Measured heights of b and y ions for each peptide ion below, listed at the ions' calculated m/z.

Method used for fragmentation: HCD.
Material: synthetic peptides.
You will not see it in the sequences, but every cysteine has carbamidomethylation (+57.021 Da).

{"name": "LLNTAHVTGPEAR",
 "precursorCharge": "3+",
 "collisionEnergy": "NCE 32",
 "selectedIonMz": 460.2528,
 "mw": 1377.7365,
 "peak_list": {"175.119": [14, "y1"], "188.103": [5, "y3 2+"], "227.175": [22, "b2"], "236.629": [2, "y4 2+"], "246.156": [30, "y2"], "325.685": [5, "b6 2+"], "341.218": [5, "b3"], "375.199": [4, "y3"], "433.728": [53, "y8 2+"], "454.253": [2, "b9 2+"], "469.246": [21, "y9 2+"], "472.251": [11, "y4"], "519.770": [16, "y10 2+"], "529.273": [35, "y5"], "576.791": [100, "y11 2+"], "630.321": [89, "y6"], "633.333": [58, "y12 2+"], "650.362": [5, "b6"], "729.389": [53, "y7"], "866.448": [30, "y8"], "937.485": [10, "y9"]}}

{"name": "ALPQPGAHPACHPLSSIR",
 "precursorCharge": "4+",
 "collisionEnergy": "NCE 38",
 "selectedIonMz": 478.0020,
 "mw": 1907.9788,
 "peak_list": {"175.119": [23, "y1"], "185.128": [14, "b2"], "288.203": [4, "y2"], "336.706": [19, "y6 2+"], "375.235": [7, "y3"], "405.235": [4, "y7 2+"], "425.552": [2, "y11 3+"], "462.267": [54, "y4"], "485.250": [5, "y8 2+"], "500.589": [5, "y14 3+"], "520.769": [4, "y9 2+"], "569.295": [32, "y10 2+"], "575.351": [35, "y5"], "637.825": [4, "y11 2+"], "672.404": [100, "y6"], "701.854": [7, "y13 2+"], "750.380": [13, "y14 2+"], "809.463": [16, "y7"], "969.493": [11, "y8"], "1040.531": [12, "y9"], "1137.583": [57, "y10"]}}

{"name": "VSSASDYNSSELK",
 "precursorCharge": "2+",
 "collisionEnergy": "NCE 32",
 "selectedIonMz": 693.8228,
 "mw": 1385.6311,
 "peak_list": {"147.113": [37, "y1"], "187.108": [41, "b2"], "260.197": [20, "y2"], "274.140": [10, "b3"], "389.239": [10, "y3"], "476.271": [17, "y4"], "563.304": [22, "y5"], "677.346": [39, "y6"], "840.410": [37, "y7"], "955.437": [38, "y8"], "1042.469": [100, "y9"], "1113.506": [39, "y10"], "1200.538": [59, "y11"], "1287.570": [28, "y12"]}}

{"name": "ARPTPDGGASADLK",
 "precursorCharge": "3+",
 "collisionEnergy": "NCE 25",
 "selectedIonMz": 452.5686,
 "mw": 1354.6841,
 "peak_list": {"147.113": [7, "y1"], "213.627": [1, "b4 2+"], "228.146": [13, "b2"], "260.197": [29, "y2"], "262.153": [7, "b5 2+"], "267.150": [10, "y5 2+"], "302.669": [9, "y6 2+"], "319.666": [8, "b6 2+"], "325.198": [1, "b3"], "331.179": [1, "y7 2+"], "348.177": [9, "b7 2+"], "359.690": [4, "y8 2+"], "375.224": [9, "y3"], "376.688": [16, "b8 2+"], "412.206": [7, "b9 2+"], "426.246": [60, "b4"], "446.261": [23, "y4"], "455.723": [2, "b10 2+"], "465.730": [14, "y10 2+"], "516.254": [1, "y11 2+"], "533.293": [100, "y5"], "548.755": [1, "b12 2+"], "564.780": [1, "y12 2+"], "604.330": [30, "y6"], "638.326": [28, "b6"], "642.831": [1, "y13 2+"], "661.352": [16, "y7"], "695.347": [12, "b7"], "718.373": [28, "y8"], "752.369": [26, "b8"], "823.406": [5, "b9"], "833.400": [13, "y9"], "910.438": [1, "b10"], "930.453": [2, "y10"], "1096.502": [1, "b12"]}}

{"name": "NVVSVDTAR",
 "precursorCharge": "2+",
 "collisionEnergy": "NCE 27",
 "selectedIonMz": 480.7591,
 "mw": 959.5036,
 "peak_list": {"175.119": [2, "y1"], "214.119": [33, "b2"], "246.156": [1, "y2"], "313.187": [9, "b3"], "347.204": [5, "y3"], "374.203": [1, "y7 2+"], "400.219": [1, "b4"], "462.231": [8, "y4"], "561.299": [8, "y5"], "648.331": [56, "y6"], "747.400": [100, "y7"]}}

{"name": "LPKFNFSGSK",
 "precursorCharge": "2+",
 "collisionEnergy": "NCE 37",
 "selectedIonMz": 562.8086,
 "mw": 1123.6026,
 "peak_list": {"147.113": [15, "y1"], "211.144": [8, "b2"], "234.145": [9, "y2"], "291.166": [14, "y3"], "339.239": [4, "b3"], "378.198": [20, "y4"], "457.740": [26, "y8 2+"], "486.307": [3, "b4"], "506.267": [55, "y9 2+"], "525.267": [19, "y5"], "600.350": [1, "b5"], "639.310": [29, "y6"], "747.419": [1, "b6"], "786.378": [100, "y7"], "914.473": [46, "y8"], "1011.526": [18, "y9"]}}

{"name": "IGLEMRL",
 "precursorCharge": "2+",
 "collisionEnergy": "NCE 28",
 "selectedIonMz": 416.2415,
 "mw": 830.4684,
 "peak_list": {"132.102": [2, "y1"], "171.113": [13, "b2"], "274.647": [1, "y4 2+"], "284.197": [1, "b3"], "288.203": [2, "y2"], "331.189": [2, "y5 2+"], "419.243": [20, "y3"], "548.286": [27, "y4"], "661.370": [22, "y5"], "718.392": [100, "y6"]}}

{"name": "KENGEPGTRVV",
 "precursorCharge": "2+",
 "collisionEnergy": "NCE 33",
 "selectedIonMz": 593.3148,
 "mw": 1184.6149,
 "peak_list": {"258.145": [8, "b2"], "558.252": [11, "b5"], "628.378": [100, "y6"], "814.442": [22, "y8"], "928.485": [61, "y9"], "1057.527": [57, "y10"]}}

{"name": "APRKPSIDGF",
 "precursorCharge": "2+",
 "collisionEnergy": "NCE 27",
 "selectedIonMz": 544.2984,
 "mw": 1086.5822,
 "peak_list": {"166.086": [12, "y1"], "169.097": [1, "b2"], "223.108": [9, "y2"], "319.193": [1, "b6 2+"], "325.198": [3, "b3"], "338.135": [7, "y3"], "375.735": [18, "b7 2+"], "433.248": [100, "b8 2+"], "451.219": [2, "y4"], "453.293": [12, "b4"], "460.253": [2, "y8 2+"], "461.759": [28, "b9 2+"], "508.780": [12, "y9 2+"], "538.251": [1, "y5"], "550.346": [3, "b5"], "635.304": [7, "y6"], "637.378": [3, "b6"], "750.462": [19, "b7"], "763.398": [3, "y7"], "865.489": [9, "b8"], "919.500": [2, "y8"], "922.510": [4, "b9"], "1016.552": [1, "y9"]}}